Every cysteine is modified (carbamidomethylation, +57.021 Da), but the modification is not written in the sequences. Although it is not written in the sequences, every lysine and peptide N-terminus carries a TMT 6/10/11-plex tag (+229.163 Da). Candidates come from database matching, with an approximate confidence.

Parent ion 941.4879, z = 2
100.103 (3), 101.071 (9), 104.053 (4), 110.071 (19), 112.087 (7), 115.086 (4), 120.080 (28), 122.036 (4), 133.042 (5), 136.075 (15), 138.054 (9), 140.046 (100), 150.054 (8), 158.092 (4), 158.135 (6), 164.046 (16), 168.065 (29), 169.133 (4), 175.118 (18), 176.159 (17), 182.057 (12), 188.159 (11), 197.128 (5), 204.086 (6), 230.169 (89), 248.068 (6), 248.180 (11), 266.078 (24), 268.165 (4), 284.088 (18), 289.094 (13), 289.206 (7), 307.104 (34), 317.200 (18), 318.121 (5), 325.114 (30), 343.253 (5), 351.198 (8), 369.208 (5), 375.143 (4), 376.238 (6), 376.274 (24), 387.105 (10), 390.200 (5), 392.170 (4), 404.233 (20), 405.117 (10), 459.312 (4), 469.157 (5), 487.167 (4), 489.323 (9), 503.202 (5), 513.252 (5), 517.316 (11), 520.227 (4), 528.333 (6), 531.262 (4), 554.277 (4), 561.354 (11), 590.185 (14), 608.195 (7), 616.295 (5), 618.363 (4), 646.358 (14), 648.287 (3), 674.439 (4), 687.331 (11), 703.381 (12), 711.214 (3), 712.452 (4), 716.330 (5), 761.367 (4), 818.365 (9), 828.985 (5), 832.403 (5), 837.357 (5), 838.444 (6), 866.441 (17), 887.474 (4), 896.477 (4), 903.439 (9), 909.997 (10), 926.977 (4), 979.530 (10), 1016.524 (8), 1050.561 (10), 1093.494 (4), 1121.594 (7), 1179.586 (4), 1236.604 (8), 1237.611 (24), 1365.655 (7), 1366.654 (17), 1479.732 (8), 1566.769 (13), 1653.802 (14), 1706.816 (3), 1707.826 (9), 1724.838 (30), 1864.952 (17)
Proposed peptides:
#1 SSIEGYIAALQQGCR (0.99)
Modifications: only the fixed ones
Calculated monoisotopic mass: 1880.9617 Da
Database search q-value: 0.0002
Protein: Phosphoinositide phospholipase C (NEMVEDRAFT_v1g89019, A7RPQ0)
Location: 333-347
Organism: Nematostella vectensis
Observed mass: 1880.961 Da
Stretches of unproven order: G13-C14
Ion assignments: 230.169 [tag ion], 404.233 [b2+], 175.118 [y1+], 317.200 [b1+], 866.441 [b6+], 136.075 [Y immonium], 646.358 [b4+], 703.381 [b5+], 517.316 [b3+], 979.530 [b7+], 1050.561 [b8+], 903.439 [y8+], 489.323 [a3+], 101.071 [Q immonium], 1236.604 [y11+], 1016.524 [y9+], 289.206 [a1+], 1121.594 [b9+], 1365.655 [y12+], 112.087 [R-NH3 immonium], 838.444 [a6+], 376.238 [a2+], 832.403 [y7+], 133.042 [C(cam) immonium], 318.121 [y2-NH3+], 503.202 [y4-NH3+], 158.092 [y1-NH3+], 375.143 [y3-NH3+], 520.227 [y4+], 392.170 [y3+], 618.363 [a4+], 761.367 [y6+], 1179.586 [y10+], 648.287 [y5+]

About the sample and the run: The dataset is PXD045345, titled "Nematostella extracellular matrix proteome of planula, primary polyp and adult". Organism of origin: Nematostella vectensis. Conditions of this sample: material: decellularized mesoglea (extracellular matrix). Proteins were cut into peptides with trypsin. Which instrument? Q Exactive.